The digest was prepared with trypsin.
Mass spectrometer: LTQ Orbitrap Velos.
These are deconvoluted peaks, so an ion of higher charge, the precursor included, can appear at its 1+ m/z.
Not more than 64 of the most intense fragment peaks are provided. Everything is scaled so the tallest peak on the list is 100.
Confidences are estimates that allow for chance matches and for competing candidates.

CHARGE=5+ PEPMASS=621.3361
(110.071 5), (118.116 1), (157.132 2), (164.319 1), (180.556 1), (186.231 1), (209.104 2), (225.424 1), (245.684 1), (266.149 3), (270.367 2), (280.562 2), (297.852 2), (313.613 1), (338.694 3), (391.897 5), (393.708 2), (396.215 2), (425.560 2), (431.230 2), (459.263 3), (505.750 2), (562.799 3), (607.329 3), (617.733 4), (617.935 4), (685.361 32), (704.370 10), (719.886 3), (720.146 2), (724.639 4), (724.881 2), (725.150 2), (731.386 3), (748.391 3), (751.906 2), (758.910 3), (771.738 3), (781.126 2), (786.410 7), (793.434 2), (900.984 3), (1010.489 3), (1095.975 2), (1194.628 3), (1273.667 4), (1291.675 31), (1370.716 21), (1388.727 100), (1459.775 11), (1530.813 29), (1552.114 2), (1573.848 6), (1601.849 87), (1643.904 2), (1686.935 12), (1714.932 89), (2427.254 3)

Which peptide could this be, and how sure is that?
AHRPTLDALREQAAALPPALSHTPEVQGR [near certain, 99%]

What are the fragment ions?
110.071 = H immonium, 209.104 = b2, 266.149 = int(PPA), 338.694 = b6(2+), 393.708 = y7(2+), 396.215 = b7(2+), 431.230 = y12(3+), 459.263 = y4, 505.750 = y9(2+), 617.733 = prec-18(5+), 617.935 = prec-17(5+), 685.361 = y6, 786.410 = y7, 1010.489 = y9, 1194.628 = y11, 1273.667 = y12-18, 1291.675 = y12, 1370.716 = b12-18, 1388.727 = b12, 1459.775 = b13, 1530.813 = b14, 1573.848 = a15, 1601.849 = b15, 1643.904 = y16, 1686.935 = a16, 1714.932 = b16, 2427.254 = y23

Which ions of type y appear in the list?
y4, y6, y7, y9, y11, y12, y16 and y23.

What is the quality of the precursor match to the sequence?
Compared with the calculated m/z (621.3369), the error amounts to -1.3 ppm.

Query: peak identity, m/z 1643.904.
At m/z 1643.904 the ion is y16, which denotes the last 16 residues (AALPPALSHTPEVQGR), charge 1+.